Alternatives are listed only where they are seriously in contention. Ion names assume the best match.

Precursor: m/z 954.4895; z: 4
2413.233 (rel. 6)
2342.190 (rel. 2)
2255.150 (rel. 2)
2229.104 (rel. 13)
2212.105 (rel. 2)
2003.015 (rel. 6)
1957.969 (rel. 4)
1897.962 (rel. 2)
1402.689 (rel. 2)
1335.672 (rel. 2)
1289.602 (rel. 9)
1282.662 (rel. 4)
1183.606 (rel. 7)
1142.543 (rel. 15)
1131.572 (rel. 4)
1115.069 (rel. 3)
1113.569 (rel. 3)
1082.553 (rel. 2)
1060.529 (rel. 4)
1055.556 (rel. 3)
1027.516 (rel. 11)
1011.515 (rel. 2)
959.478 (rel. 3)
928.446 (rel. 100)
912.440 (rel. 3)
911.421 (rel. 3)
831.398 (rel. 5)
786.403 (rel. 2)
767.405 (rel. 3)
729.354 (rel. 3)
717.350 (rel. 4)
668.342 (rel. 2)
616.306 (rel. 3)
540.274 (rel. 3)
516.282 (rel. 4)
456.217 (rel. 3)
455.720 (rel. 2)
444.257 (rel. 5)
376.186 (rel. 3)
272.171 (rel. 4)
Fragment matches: y2 at 272.171, y4 at 444.257, y6 at 616.306, y7 at 717.350, y8 at 831.398, y9 at 928.446, y10 at 1027.516, y11 at 1142.543, y12 at 1289.602, y13 at 1402.689, b5 at 516.282, b11 at 1055.556, b13 at 1183.606, b14 at 1282.662, b21 at 2003.015, b23 at 2229.104, b23(2+) at 1115.069, b24 at 2342.190, b25 at 2413.233, y9-NH3 at 911.421, y9-H2O(2+) at 455.720, y9-NH3(2+) at 456.217, b23-NH3 at 2212.105, internal-LFD at 376.186, internal-PGSAQV at 540.274
Suggested sequence: LSAPFPGSAQVGAVATGFSKEPEIALFDVPNTGDATPR, 90%
Modifications: none
Chemical formula: C171H264N44O55
Calculated monoisotopic mass: 3813.9214 Da
Error: +2.0 ppm
Matched intensity: 84%
Bond coverage: 17 of 37
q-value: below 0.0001
Organism: Sordaria macrospora
Residues whose order the peaks leave open: L1-F5, P6-V11, G12-A13, A15-E21, P22-E23, G33-D34, A35-T36, P37-R38

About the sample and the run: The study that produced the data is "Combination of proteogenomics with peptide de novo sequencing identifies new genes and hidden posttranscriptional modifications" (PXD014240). The material is from Sordaria macrospora. Sample details: strain: R19027 (wild type); genotype: wild type; genome: PRJNA391581; material: mycelium; time: 7 days; medium: BMM liquid medium; method: trypsin digestion, pH 8. The protease here was trypsin.